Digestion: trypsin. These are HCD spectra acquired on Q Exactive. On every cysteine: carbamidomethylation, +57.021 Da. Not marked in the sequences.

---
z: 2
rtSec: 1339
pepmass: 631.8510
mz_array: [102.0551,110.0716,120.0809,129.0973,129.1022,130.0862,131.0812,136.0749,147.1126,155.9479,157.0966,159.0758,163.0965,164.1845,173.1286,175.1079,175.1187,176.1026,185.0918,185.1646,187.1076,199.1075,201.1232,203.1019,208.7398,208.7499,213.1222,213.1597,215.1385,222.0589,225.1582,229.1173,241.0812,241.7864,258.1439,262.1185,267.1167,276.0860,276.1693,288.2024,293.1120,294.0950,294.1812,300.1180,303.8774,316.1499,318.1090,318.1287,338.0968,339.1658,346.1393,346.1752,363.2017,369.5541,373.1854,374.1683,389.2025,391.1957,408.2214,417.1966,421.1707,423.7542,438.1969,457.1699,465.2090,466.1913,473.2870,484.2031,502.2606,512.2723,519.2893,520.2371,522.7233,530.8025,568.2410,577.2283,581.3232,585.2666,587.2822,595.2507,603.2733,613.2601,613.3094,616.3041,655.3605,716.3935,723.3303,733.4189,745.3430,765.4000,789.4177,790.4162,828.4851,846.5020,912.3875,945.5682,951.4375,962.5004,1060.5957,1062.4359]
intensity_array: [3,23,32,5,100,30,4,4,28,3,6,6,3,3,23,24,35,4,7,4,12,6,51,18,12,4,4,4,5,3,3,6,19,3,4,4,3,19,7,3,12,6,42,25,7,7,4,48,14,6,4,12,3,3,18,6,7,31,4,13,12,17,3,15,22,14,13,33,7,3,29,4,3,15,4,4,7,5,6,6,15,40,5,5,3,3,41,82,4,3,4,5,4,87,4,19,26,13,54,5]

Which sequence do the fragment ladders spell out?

Precursor m/z 631.8510 at 2+ works out to 1261.687 Da neutral mass.

The y ladder begins at 19.018 (water plus a proton) and is read from the C-terminus:
y1 175.1187: +156.1009 = R
y3 391.1957: +216.0770 = a gap consistent with D + T, or E + S
y4 519.2893: +128.0936 = K
y6 733.4189: +214.1296 = a gap consistent with L/I + T
y7 846.5020: +113.0831 = L/I
y8 945.5682: +99.0662 = V
y9 1060.5957: +115.0275 = D
From the final y ion to the whole peptide (MH+): 202.10 = possibly T + T

b ladder as read from the N-terminus, with a proton (1.007) as the base:
b2 203.1019: +202.0946 = a gap consistent with A + M, or T + T
b3 318.1287: +115.0268 = D
b4 417.1966: +99.0679 = V

Reading, N- to C-terminus: [gap 202.0946]DVL[gap 214.1296]K[gap 216.0770]R (unresolved stretches are given as masses). L stands for leucine or isoleucine, which have the same mass.

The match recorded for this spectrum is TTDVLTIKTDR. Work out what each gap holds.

- TT: calculated 202.095, observed 202.0946
- TI: calculated 214.132, observed 214.1296
- TD: calculated 216.075, observed 216.0770
Whole peptide: calculated 1261.688 Da, measured 1261.687.

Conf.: 99%
Peak labels: 175.1187: y_1+, 391.1957: y_3+, 519.2893: y_4+, 733.4189: y_6+, 846.5020: y_7+, 423.7542: y_7++, 945.5682: y_8+, 473.2870: y_8++, 1060.5957: y_9+, 530.8025: y_9++, 581.3232: y_10++, 203.1019: b_2+, 318.1287: b_3+, 417.1966: b_4+, 373.1854: y_3-H2O+, 374.1683: y_3-NH3+, 502.2606: y_4-NH3+, 716.3935: y_6-NH3+, 828.4851: y_7-H2O+, 185.0918: b_2-H2O+, 300.1180: b_3-H2O+, 512.2723: b_5-H2O+, 175.1079: a_2+, 389.2025: a_4+, 316.1499: int(TDV)